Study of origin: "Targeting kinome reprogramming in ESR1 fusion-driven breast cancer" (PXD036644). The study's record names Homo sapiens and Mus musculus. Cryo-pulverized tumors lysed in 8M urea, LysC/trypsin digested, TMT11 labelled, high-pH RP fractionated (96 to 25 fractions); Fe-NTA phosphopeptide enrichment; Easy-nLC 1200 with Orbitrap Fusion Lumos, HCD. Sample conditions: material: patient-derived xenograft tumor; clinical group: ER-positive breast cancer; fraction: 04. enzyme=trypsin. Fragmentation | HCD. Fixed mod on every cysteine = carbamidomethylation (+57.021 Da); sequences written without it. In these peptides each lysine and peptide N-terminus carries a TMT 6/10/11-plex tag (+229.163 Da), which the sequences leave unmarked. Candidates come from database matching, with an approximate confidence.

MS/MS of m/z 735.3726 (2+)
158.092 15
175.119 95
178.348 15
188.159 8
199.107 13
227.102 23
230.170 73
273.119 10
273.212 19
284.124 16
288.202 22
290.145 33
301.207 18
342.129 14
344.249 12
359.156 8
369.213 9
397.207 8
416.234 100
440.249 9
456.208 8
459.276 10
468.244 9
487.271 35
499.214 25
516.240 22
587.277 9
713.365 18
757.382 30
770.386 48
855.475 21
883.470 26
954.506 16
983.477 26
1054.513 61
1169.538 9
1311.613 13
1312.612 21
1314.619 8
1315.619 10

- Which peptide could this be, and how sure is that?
  ADAPEGLAPEDR [high]

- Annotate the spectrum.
  175.119 y(1)
290.145 y(2)
516.240 y(4)
587.277 y(5)
757.382 y(7)
983.477 y(9)
1054.513 y(10)
1169.538 y(11)
301.207 b(1)
416.234 b(2)
487.271 b(3)
713.365 b(5)
770.386 b(6)
883.470 b(7)
954.506 b(8)
158.092 y(1)-NH3
273.119 y(2)-NH3
499.214 y(4)-NH3
273.212 a(1)
459.276 a(3)
855.475 a(7)
199.107 int. PE-CO
227.102 int. PE
284.124 int. DAP
342.129 int. PED
397.207 int. PEGL
468.244 int. PEGLA
230.170 tag ion

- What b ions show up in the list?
  b1, b2, b3, b5, b6, b7 and b8.

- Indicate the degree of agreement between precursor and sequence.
  Calculated m/z 735.3753 implies an error of -3.7 ppm.

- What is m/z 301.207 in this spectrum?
  That peak, m/z 301.207, is b(1): the first residue (A), charge 1+.

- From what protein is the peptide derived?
  Msx2-interacting protein (SPEN, Q96T58, Homo sapiens), residues 2192 to 2203.